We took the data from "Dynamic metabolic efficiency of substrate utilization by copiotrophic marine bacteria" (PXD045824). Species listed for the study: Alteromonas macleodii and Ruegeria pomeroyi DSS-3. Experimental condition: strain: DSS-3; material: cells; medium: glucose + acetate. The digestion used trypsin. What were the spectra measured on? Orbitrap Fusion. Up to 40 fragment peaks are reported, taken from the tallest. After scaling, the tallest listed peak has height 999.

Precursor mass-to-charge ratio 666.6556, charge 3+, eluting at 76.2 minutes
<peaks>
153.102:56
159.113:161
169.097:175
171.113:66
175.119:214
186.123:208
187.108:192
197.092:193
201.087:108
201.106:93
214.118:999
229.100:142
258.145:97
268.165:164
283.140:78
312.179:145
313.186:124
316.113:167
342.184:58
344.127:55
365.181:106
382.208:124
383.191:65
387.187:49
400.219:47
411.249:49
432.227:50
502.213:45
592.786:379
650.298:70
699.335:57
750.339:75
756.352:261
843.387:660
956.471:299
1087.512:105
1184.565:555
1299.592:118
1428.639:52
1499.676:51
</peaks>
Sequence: VNVSVAEDPMLSGC[Carbamidomethyl]QVHR
Match confidence: very strong
Modified residues: carbamidomethylation on C14
Theoretical neutral mass: 1996.9459 Da
Error: -0.5 ppm
Intensity explained: 93%
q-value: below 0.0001
Assignments: 214.12 = b2 | 843.39 = y7 | 1184.57 = y10 | 592.79 = y10 2+ | 956.47 = y8 | 756.35 = y6 | 175.12 = y1 | 186.12 = a2 | 197.09 = b2-NH3 | 187.11 = internal VS | 169.10 = internal VS-H2O | 316.11 = internal AED | 159.11 = internal VS-CO | 312.18 = y2 | 229.10 = internal PM | 313.19 = b3 | 382.21 = b4-H2O | 1299.59 = y11 | 201.09 = internal AE | 1087.51 = y9 | 258.15 = internal SVA | 201.11 = internal PM-CO | 750.34 = y13 2+ | 650.30 = y11 2+ | 171.11 = internal VA | 383.19 = b4-NH3 | 342.18 = internal PML | 699.34 = y5 | 344.13 = internal DPM | 1428.64 = y12 | 1499.68 = y13 | 387.19 = internal SVAE | 411.25 = y3 | 400.22 = b4